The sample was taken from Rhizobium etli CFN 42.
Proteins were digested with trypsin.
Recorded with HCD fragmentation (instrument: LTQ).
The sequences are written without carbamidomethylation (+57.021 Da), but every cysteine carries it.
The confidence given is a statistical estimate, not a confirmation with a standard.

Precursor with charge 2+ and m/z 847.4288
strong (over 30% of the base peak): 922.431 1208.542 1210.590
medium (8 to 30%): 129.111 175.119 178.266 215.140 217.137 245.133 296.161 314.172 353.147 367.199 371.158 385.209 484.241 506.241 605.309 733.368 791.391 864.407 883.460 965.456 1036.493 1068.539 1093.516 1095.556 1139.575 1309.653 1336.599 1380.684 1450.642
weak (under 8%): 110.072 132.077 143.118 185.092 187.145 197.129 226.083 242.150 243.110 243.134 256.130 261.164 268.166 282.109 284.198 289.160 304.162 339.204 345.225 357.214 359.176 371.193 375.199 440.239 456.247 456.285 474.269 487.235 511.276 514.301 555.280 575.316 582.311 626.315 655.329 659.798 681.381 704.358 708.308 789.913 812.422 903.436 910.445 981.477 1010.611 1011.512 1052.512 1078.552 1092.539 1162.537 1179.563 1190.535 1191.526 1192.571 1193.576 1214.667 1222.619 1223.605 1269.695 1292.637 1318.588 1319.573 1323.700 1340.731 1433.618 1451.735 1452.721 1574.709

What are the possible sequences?
DPSAIAAGQAMVAAHAGR
Reliability: 99%

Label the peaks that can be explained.
y11 1068.539
y12 1139.575
y1 175.119
b4-H2O 353.147
b4 371.158
y9 883.460
b5 484.241
y14 1323.700
b6 555.280
b3-H2O 282.109
y6 582.311
y13-NH3 1193.576
y8 812.422
y10 1011.512
b7 626.315
H immonium 110.072
int(VAA) 242.150
y17^2+ 789.913
y7 681.381
y4 440.239
int(PSA) 256.130
y5 511.276
a5 456.247
a2 185.092

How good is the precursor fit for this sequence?
Computed m/z 847.4256, giving +3.8 ppm error.

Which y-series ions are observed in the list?
y1, y4, y5, y6, y7, y8, y9, y10, y11, y12, y14 and y17.